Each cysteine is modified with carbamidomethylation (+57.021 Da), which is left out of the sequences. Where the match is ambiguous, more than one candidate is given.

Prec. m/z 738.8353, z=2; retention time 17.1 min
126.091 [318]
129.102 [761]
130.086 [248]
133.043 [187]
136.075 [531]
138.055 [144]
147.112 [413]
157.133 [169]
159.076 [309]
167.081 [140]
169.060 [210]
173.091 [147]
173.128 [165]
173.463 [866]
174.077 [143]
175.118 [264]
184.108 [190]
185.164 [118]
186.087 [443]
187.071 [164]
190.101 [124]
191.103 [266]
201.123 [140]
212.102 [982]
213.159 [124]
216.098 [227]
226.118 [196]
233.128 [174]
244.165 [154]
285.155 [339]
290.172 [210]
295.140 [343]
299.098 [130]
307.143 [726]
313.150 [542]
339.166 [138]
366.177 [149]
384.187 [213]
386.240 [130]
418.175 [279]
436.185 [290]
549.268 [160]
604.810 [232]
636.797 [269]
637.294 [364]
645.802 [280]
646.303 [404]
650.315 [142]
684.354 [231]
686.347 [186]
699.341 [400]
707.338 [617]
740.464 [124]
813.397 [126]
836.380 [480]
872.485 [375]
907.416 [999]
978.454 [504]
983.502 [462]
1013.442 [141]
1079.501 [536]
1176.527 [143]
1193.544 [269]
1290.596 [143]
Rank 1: EGPSQAKIECDDK
How sure: moderate, 80%
Other candidates: anything else, very low, 20%
Precursor neutral mass: 1475.656 Da
Peak identities:
126.091 [318] = unassigned
129.102 [761] = y1-H2O
130.086 [248] = y1-NH3
133.043 [187] = C(cam) immonium
136.075 [531] = unassigned
138.055 [144] = unassigned
147.112 [413] = y1
157.133 [169] = unassigned
159.076 [309] = a2
167.081 [140] = unassigned
169.060 [210] = b2-H2O
173.091 [147] = unassigned
173.128 [165] = unassigned
173.463 [866] = unassigned
174.077 [143] = unassigned
175.118 [264] = unassigned
184.108 [190] = unassigned
185.164 [118] = unassigned
186.087 [443] = unassigned
187.071 [164] = b2
190.101 [124] = unassigned
191.103 [266] = unassigned
201.123 [140] = unassigned
212.102 [982] = unassigned
213.159 [124] = unassigned
216.098 [227] = unassigned
226.118 [196] = unassigned
233.128 [174] = unassigned
244.165 [154] = unassigned
285.155 [339] = unassigned
290.172 [210] = unassigned
295.140 [343] = PSQ-H2O internal
299.098 [130] = unassigned
307.143 [726] = unassigned
313.150 [542] = PSQ internal
339.166 [138] = unassigned
366.177 [149] = unassigned
384.187 [213] = PSQA internal
386.240 [130] = unassigned
418.175 [279] = unassigned
436.185 [290] = unassigned
549.268 [160] = unassigned
604.810 [232] = unassigned
636.797 [269] = y11-H2O(2+)
637.294 [364] = y11-NH3(2+)
645.802 [280] = y11(2+)
646.303 [404] = y11(2+)+i
650.315 [142] = unassigned
684.354 [231] = unassigned
686.347 [186] = unassigned
699.341 [400] = unassigned
707.338 [617] = unassigned
740.464 [124] = unassigned
813.397 [126] = unassigned
836.380 [480] = unassigned
872.485 [375] = unassigned
907.416 [999] = y7
978.454 [504] = y8
983.502 [462] = unassigned
1013.442 [141] = unassigned
1079.501 [536] = unassigned
1176.527 [143] = y10-NH3
1193.544 [269] = y10
1290.596 [143] = y11

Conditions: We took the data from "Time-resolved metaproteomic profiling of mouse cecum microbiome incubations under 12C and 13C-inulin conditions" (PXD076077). Protease for the digest: trypsin. The spectra come from Orbitrap Fusion, and fragmentation was by HCD.